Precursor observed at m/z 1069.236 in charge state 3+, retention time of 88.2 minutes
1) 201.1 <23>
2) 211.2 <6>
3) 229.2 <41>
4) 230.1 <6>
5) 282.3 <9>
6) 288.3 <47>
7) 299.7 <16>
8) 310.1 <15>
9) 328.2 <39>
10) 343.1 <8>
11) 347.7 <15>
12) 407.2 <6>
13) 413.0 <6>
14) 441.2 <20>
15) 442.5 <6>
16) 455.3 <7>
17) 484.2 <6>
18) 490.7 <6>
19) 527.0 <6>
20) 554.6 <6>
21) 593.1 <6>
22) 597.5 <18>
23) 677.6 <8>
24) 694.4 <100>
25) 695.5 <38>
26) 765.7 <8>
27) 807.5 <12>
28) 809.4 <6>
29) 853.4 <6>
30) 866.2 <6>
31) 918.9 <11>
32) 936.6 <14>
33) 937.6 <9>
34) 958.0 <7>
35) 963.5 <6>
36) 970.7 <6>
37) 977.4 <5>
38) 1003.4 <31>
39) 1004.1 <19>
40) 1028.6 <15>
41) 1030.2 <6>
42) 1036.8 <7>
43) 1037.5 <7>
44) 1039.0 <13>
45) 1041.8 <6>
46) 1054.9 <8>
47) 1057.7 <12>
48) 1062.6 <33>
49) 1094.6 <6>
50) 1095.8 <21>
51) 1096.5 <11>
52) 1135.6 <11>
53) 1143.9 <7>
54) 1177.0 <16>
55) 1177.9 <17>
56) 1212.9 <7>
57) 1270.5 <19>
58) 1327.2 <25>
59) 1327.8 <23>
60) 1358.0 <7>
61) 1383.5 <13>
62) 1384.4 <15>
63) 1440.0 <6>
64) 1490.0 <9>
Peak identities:
201.1: a2
211.2: b2-H2O
229.2: b2
288.3: y2
310.1: b3-H2O
328.2: b3
347.7: y6++
441.2: b4
597.5: y5
694.4: y6
695.5: y6 isotope
807.5: y7
853.4: b8
936.6: y8
937.6: y8 isotope
1003.4: y17++
1036.8: b19++
1039.0: y18++
1095.8: y20++
1135.6: b21++
1177.0: y21++
1212.9: y22++
1327.2: y24++
1383.5: y25++
1440.0: y26++
Possible identities:
#1 EVVIINNAYGGAPRPIYEDVVELPPPDIR (prob. 0.99)
Modifications: none; Explained intensity: 60%; Bond coverage: 15 of 28; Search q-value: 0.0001; Neutral mass: 3204.686 Da; Order not shown by the fragments: E1-V2, P13-D19, P25-D27, I28-R29

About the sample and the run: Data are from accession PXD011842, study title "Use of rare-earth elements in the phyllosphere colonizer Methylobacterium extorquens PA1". The material is from Methylorubrum extorquens PA1. Experimental condition: strain: PA1; material: bacterial cells; setting: in planta (Arabidopsis thaliana phyllosphere). Proteolysis: trypsin. The instrument was Orbitrap Fusion, and the fragmentation method was HCD. Fragment masses are of low resolution, good to about 0.5 m/z.